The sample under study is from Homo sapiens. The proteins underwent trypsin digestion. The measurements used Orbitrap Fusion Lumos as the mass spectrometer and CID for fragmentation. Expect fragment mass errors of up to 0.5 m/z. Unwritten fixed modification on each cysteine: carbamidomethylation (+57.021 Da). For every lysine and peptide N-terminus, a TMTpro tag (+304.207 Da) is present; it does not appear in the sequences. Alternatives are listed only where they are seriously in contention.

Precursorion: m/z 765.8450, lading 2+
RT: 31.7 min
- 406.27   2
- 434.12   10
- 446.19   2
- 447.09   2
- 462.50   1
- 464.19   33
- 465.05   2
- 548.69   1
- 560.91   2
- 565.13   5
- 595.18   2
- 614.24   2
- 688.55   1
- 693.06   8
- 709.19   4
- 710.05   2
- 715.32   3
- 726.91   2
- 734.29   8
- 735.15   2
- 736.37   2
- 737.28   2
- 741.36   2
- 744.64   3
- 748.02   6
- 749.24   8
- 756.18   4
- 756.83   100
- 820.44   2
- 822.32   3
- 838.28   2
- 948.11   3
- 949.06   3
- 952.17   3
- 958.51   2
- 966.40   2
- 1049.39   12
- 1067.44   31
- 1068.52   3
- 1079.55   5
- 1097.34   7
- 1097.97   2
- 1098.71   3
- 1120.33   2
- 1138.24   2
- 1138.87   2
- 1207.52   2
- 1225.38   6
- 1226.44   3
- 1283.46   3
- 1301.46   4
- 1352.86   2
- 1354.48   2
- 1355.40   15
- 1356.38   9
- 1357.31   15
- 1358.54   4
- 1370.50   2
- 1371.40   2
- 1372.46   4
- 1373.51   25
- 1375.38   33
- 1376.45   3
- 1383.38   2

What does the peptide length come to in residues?
10 amino acid residues.

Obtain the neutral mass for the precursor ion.
The expression (m/z − 1.00728) × 2 evaluates to 1529.675 Da.

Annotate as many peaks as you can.
* 464.19 = y4
* 693.06 = y6 +ND
* 822.32 = y7 +E
* 1097.34 = y9 +M[+15.9949]Q
* 434.12 = b1 +E
* 709.19 = b3 +M[+15.9949]Q
* 952.17 = b5 +EN
* 1067.44 = b6 +D
* 1138.24 = b7 +A
* 1225.38 = b8 +S
* 820.44 = b4-H2O
* 1049.39 = b6-H2O
* 406.27 = a1
* 756.83 = precursor-H2O^2
* 465.05 = y4 M+1
* 710.05 = b3 M+1
* 1068.52 = b6 M+1
* 1226.44 = b8 M+1

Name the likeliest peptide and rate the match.
EM[+15.9949]QENDASMR
Assignment confidence: very high

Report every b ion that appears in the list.
b1, b3, b5, b6, b7 and b8.

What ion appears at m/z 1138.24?
m/z 1138.24 is due to b7, that is, the first 7 residues (EMQENDA), charge 1+.

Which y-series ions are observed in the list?
y4, y6, y7 and y9.